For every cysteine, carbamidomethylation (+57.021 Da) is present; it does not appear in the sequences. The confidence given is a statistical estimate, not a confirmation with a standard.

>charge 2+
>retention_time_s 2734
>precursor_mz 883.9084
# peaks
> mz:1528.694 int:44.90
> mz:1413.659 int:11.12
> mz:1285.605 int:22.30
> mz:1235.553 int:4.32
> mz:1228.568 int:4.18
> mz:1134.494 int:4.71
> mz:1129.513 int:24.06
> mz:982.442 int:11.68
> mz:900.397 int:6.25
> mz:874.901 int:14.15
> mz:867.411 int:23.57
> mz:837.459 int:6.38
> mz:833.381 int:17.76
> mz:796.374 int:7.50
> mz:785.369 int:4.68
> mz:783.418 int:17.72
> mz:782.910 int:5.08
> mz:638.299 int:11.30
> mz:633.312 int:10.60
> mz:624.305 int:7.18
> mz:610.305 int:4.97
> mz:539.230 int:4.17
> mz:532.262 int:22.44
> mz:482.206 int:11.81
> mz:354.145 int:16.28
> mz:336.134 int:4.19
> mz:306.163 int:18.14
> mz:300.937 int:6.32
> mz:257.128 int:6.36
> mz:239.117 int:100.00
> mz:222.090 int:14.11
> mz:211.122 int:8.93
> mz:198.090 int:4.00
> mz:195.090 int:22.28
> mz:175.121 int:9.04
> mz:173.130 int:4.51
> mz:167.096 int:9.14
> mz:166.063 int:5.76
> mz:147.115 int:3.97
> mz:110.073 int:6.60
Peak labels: 110.07 immonium H, 175.12 y1+, 211.12 a2+, 239.12 b2+, 306.16 y2+, 336.13 b3-H2O+, 354.15 b3+, 482.21 b4+, 532.26 y4+, 539.23 b5+, 610.31 a6+, 633.31 y5+, 638.30 b6+, 785.37 b7+, 796.37 y6+, 833.38 y14++, 867.41 y7+, 874.90 parent-H2O++, 900.40 b8+, 982.44 y8+, 1129.51 y9+, 1134.49 b10+, 1235.55 b11+, 1285.61 y11+, 1413.66 y12+, 1528.69 y13+
Ranking:
#1 THN[+0.9840]QGVFDAYTPEMR	confident, 99%
Molecular formula: C76H111N21O26S
Monoisotopic mass: 1765.7730 Da
Mass error: +16.6 ppm
Backbone bonds with an ion: 13 of 14
Measured neutral mass: 1765.802 Da
Residues whose order the peaks leave open: P12-E13

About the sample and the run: Experimental condition: material: bacterial cells; medium: meat simulation medium; time: exponential growth phase. The protease here was trypsin. Instrument used: Q Exactive HF-X. Fragmentation used: HCD.